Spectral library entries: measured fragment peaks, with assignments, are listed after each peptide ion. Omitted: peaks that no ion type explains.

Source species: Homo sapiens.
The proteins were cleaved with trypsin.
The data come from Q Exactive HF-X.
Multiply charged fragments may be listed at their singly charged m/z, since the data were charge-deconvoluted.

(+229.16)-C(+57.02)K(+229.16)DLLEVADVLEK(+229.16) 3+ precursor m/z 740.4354
* 102.055  9 <imm. E>
* 230.170  93 <cleaved tag>
* 286.140  5 <VAD internal>
* 376.276  60 <y1>
* 390.200  8 <b1>
* 505.318  27 <y2>
* 618.402  28 <y3>
* 717.472  16 <y4>
* 832.498  14 <y5>
* 862.486  79 <b3>
* 903.535  20 <y6>
* 975.570  32 <b4>
* 1002.603  7 <y7>
* 1060.659  12 <a5>
* 1088.654  32 <b5>
* 1189.703  21 <a6>
* 1217.696  100 <b6>
* 1316.766  28 <b7>
* 1387.805  13 <b8>
* 1484.822  9 <b9-H2O>
* 1502.829  81 <b9>
* 1601.901  7 <b10>
* 2219.304  25 <precursor>
How sure: secure, 99%

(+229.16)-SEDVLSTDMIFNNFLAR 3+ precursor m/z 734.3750
* 104.053  17 <imm. M>
* 120.081  21 <imm. F>
* 158.092  4 <y1-NH3>
* 171.076  14 <ST-H2O internal>
* 175.119  23 <y1>
* 183.113  3 <LS-H2O internal>
* 189.087  2 <ST internal>
* 201.123  4 <LS internal>
* 217.082  5 <TD internal>
* 219.080  2 <DM-CO internal>
* 229.093  5 <NN internal>
* 229.129  4 <y2-NH3>
* 230.170  7 <cleaved tag>
* 234.124  3 <FN-CO internal>
* 246.156  14 <y2>
* 247.075  3 <DM internal>
* 262.118  10 <FN internal>
* 286.103  13 <STD-H2O internal>
* 304.114  12 <STD internal>
* 342.214  3 <y3-NH3>
* 348.122  2 <TDM internal>
* 359.240  8 <y3>
* 375.202  3 <IFN internal>
* 376.161  14 <FNN internal>
* 417.197  2 <LSTD internal>
* 446.244  5 <b2>
* 489.285  2 <y4-NH3>
* 506.308  10 <y4>
* 523.230  3 <FNNF internal>
* 561.272  77 <b3>
* 603.324  3 <y5-NH3>
* 620.351  13 <y5>
* 632.346  6 <a4>
* 660.340  100 <b4>
* 717.368  6 <y6-NH3>
* 745.430  4 <a5>
* 773.424  65 <b5>
* 842.445  15 <b6-H2O>
* 860.456  19 <b6>
* 864.436  8 <y7-NH3>
* 881.463  79 <y7>
* 943.493  5 <b7-H2O>
* 961.503  2 <b7>
* 977.524  3 <y8-NH3>
* 994.547  26 <y8>
* 1058.520  7 <b8-H2O>
* 1076.531  61 <b8>
* 1125.587  12 <y9>
* 1207.570  13 <b9>
* 1240.612  7 <y10>
* 1341.660  3 <y11>
* 1428.691  3 <y12>
How sure: secure, 99%

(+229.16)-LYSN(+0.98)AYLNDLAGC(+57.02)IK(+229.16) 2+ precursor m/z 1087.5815
* 136.076  8 <imm. Y>
* 230.170  100 <cleaved tag>
* 315.260  24 <a1>
* 343.161  4 <LND internal>
* 343.254  42 <b1>
* 376.276  51 <y1>
* 478.324  7 <a2>
* 489.359  16 <y2>
* 506.318  23 <b2>
* 593.349  9 <b3>
* 649.390  10 <y3>
* 706.412  38 <y4>
* 708.377  66 <b4>
* 751.419  2 <a5>
* 777.449  19 <y5>
* 779.414  31 <b5>
* 890.533  26 <y6>
* 914.479  9 <a6>
* 942.477  31 <b6>
* 1005.558  8 <y7>
* 1027.569  2 <a7>
* 1055.563  13 <b7>
* 1078.576  4 <precursor-H2O++>
* 1119.600  12 <y8>
* 1169.602  7 <b8>
* 1232.688  9 <y9>
* 1284.630  31 <b9>
* 1395.749  5 <y10>
* 1397.712  5 <b10>
* 1466.792  10 <y11>
* 1468.747  8 <b11>
* 1581.803  3 <y12>
* 1831.904  4 <y14>
How sure: secure, 99%